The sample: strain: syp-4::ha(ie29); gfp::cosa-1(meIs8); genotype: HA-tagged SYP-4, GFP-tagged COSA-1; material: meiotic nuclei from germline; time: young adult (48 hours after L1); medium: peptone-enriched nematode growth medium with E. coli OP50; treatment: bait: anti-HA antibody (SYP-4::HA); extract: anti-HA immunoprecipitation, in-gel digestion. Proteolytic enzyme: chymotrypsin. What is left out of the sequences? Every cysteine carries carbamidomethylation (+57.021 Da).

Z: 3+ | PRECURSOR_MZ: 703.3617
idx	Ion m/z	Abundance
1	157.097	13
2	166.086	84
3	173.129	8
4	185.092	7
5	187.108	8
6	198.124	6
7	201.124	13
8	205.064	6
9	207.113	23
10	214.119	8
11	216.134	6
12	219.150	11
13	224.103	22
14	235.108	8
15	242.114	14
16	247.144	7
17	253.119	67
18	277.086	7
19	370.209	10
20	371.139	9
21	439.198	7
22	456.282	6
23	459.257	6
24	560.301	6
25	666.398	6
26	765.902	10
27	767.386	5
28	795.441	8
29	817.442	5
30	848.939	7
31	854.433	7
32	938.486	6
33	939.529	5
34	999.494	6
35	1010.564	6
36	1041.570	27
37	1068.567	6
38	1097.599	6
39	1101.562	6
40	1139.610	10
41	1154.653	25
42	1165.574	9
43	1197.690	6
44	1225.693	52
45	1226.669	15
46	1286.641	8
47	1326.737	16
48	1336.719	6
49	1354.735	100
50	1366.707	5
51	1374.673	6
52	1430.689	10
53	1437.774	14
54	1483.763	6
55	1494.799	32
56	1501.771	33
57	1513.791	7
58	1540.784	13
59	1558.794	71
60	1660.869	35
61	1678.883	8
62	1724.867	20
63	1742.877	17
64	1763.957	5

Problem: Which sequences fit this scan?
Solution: KSATATPRVELAEM(ox)GPSISF
Conf.: confident, 99%

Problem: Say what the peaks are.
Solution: 166.086 [y1], 253.119 [y2], 216.134 [b2], 459.257 [b5], 560.301 [b6], 1041.570 [b10], 1154.653 [b11], 1225.693 [b12], 1354.735 [b13], 1501.771 [b14], 1558.794 [b15], 1742.877 [b17], 235.108 [y2-H2O], 198.124 [b2-H2O], 370.209 [b4-H2O], 795.441 [b8-H2O], 1336.719 [b13-H2O], 1437.774 [b14-CH4SO], 1483.763 [b14-H2O], 1494.799 [b15-CH4SO], 1540.784 [b15-H2O], 1678.883 [b17-CH4SO], 1724.867 [b17-H2O], 1197.690 [a12], 1326.737 [a13], 157.097 [internal PS-CO], 173.129 [internal SI-CO], 185.092 [internal PS], 201.124 [internal SI], 205.064 [internal M(ox)G], 224.103 [internal GPS-H2O], 242.114 [internal GPS], 277.086 [internal EM(ox)], 666.398 [internal PRVELA]

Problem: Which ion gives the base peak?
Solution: The signal at m/z 1354.735 is annotated b13: the first 13 residues (KSATATPRVELAE), charge 1+.

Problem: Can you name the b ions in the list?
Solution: b2, b5, b6, b10, b11, b12, b13, b14, b15 and b17.

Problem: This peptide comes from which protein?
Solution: Ribosome production factor 2 homolog (Y54E10A.10, Q9N3F0), residues 202 to 221.